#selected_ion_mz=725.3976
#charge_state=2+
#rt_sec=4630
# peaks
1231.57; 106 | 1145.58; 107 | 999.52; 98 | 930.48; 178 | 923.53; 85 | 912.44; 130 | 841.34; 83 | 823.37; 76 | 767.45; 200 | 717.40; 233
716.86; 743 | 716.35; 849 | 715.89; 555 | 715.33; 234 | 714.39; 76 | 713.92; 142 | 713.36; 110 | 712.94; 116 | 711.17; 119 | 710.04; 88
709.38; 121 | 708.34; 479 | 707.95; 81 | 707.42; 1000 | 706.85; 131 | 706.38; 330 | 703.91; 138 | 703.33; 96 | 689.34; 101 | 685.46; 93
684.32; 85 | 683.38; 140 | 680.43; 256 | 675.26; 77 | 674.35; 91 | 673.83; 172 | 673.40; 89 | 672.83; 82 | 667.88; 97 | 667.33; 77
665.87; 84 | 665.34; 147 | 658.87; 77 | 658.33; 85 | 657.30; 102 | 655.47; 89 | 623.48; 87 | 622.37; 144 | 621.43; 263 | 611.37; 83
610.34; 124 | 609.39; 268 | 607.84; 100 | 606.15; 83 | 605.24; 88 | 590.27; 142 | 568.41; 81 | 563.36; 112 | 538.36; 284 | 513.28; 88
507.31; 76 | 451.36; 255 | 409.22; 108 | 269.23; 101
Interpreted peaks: {"y1": 451.36, "y2": 538.36, "y3": 609.39, "y3 13C": 610.34, "b6-H2O": 665.34, "y4": 680.43, "b6": 683.38, "prec-H2O^2": 716.35, "y5": 767.45, "b8-H2O": 823.37, "b8": 841.34, "b9": 912.44, "y6": 930.48, "b10": 999.52}
Candidate sequences:
1. YATALYSAASK(itraq8) (0.99)
Modified residues: an iTRAQ 8-plex tag on K11
Formula: C59[13C]7H104N15[15N]O20
Precursor error: -0.8 ppm
Cleavages seen: 6 of 10
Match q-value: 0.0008
Protein: ATP synthase peripheral stalk subunit OSCP, mitochondrial (ATP5PO, P48047)
Protein positions: 41-51
Species: Homo sapiens

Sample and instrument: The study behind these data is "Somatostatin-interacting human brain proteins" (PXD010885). The sample material stems from Homo sapiens. Experimental condition: material: brain frontal lobe extract; clinical group: non-dementia postmortem; extract: streptavidin affinity capture eluate with biotinylated somatostatin peptide baits; mixed baits: SST28, SST14, SST14Δ7–10 control. The proteins had been digested by trypsin. Acquired on Orbitrap Fusion ETD with CID. Fragment masses are of low resolution, good to about 0.5 m/z.